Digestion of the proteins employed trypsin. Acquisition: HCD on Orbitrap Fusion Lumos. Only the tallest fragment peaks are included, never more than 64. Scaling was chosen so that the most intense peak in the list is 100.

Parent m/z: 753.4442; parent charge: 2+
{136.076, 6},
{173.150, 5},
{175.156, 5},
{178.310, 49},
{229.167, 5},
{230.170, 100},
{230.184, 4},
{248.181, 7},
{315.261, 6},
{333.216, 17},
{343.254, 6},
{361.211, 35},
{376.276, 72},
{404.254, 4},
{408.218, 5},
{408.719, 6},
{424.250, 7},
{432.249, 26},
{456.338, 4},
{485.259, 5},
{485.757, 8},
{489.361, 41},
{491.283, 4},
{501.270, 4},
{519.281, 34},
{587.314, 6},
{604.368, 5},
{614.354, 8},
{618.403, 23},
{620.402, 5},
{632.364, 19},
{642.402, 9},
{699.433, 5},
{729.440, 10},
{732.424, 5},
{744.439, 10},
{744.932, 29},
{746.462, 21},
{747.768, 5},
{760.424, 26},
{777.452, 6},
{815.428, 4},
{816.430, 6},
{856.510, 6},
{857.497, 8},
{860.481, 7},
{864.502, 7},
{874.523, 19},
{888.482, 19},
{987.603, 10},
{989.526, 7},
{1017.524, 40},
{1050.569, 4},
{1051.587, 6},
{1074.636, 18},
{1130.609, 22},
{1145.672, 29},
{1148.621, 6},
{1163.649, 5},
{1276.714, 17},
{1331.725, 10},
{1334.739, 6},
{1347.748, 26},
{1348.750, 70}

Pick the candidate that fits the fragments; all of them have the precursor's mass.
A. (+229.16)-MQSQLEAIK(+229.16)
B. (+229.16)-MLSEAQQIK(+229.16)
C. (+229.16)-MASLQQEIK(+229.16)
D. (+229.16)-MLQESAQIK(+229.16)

Select C ((+229.16)-MASLQQEIK(+229.16)).

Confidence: 0.99
Peaks accounted for: 376.28: y1+; 489.36: y2+; 618.40: y3+; 746.46: y4+; 874.52: y5+; 987.60: y6+; 1074.64: y7+; 1145.67: y8+; 361.21: b1+; 432.25: b2+; 519.28: b3+; 632.36: b4+; 760.42: b5+; 888.48: b6+; 1017.52: b7+; 1130.61: b8+; 729.44: y4-NH3+; 856.51: y5-H2O+; 857.50: y5-NH3+; 501.27: b3-H2O+; 614.35: b4-H2O+; 333.22: a1+; 404.25: a2+; 491.28: a3+; 604.37: a4+; 732.42: a5+; 989.53: a7+; 744.44: prec-H2O++; 744.93: prec-NH3++; 230.17: cleaved tag